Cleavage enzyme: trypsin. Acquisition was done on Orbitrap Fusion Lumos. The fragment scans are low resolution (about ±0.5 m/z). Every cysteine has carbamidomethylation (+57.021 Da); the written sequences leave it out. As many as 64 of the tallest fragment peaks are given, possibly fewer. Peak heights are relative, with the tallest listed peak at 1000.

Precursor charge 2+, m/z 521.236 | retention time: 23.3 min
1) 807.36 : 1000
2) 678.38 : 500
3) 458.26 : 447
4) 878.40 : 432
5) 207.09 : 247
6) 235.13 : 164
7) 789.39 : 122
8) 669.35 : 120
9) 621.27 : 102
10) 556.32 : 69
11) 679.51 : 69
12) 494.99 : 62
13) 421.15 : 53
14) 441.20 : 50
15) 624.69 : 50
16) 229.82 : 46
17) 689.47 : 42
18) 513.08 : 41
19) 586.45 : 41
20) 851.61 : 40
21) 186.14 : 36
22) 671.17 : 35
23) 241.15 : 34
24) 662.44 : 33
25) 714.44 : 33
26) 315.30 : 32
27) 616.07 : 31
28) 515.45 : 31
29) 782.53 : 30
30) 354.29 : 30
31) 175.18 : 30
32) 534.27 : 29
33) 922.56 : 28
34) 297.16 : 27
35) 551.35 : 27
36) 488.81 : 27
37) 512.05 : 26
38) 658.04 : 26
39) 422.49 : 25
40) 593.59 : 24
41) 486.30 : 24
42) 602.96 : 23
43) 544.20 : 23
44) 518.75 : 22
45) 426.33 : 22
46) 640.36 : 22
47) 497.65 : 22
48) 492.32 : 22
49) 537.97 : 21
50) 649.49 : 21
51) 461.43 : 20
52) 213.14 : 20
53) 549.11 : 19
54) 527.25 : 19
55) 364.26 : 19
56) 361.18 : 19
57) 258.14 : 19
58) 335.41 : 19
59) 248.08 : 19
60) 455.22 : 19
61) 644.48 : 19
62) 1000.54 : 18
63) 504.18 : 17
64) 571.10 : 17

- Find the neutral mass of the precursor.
  1040.457 Da, which is the difference m/z − 1.00728 multiplied by 2.

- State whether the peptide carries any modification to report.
  The answer is no.

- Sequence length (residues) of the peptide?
  Number of residues: 9.

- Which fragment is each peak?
  y7 = 807.36 | y6 = 678.38 | y4 = 458.26 | y8 = 878.40 | a2 = 207.09 | b2 = 235.13 | y7-H2O = 789.39 | y5 = 621.27 | y6 isotope = 679.51 | b4 = 421.15 | y4-NH3 = 441.20 | y1 = 175.18 | y3 = 361.18

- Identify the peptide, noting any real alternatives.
  YAEGYPGER (prob. 99%)

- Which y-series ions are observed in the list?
  y1, y3, y4, y5, y6, y7 and y8.